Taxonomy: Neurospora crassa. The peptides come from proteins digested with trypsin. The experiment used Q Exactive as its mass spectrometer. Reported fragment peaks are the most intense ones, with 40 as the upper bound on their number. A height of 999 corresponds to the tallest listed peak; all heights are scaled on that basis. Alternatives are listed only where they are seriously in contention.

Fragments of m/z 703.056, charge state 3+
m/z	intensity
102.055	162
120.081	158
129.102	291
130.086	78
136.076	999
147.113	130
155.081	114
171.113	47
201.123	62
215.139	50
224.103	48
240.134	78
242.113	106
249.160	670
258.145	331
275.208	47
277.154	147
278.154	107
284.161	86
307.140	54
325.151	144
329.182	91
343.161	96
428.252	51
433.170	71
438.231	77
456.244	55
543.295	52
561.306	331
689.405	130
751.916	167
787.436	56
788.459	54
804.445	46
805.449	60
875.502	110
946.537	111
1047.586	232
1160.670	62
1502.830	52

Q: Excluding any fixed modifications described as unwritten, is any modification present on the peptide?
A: No reportable modification.

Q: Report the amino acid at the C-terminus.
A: Lysine, written K.

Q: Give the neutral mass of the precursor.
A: Neutral mass = 3 × (m/z − 1.00728) = 2106.146 Da.

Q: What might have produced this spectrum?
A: YLSGLAPGSTITASVKPSVMK
P(correct): 99%

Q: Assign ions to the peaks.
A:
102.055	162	none
120.081	158	none
129.102	291	y1-H2O
130.086	78	y1-NH3
136.076	999	imm(Y)
147.113	130	y1
155.081	114	int. PG
171.113	47	int. GL
201.123	62	int. LS
215.139	50	int. TI
224.103	48	int. PGS-H2O
240.134	78	int. LSG-H2O
242.113	106	int. PGS
249.160	670	a2
258.145	331	int. LSG
275.208	47	none
277.154	147	b2
278.154	107	y2
284.161	86	int. PSV
307.140	54	none
325.151	144	none
329.182	91	int. SGLA
343.161	96	int. PGST
428.252	51	none
433.170	71	none
438.231	77	none
456.244	55	int. PGSTI
543.295	52	y5-H2O
561.306	331	y5
689.405	130	y6
751.916	167	y15^2+
787.436	56	y16^2+
788.459	54	none
804.445	46	none
805.449	60	none
875.502	110	y8
946.537	111	y9
1047.586	232	y10
1160.670	62	y11
1502.830	52	y15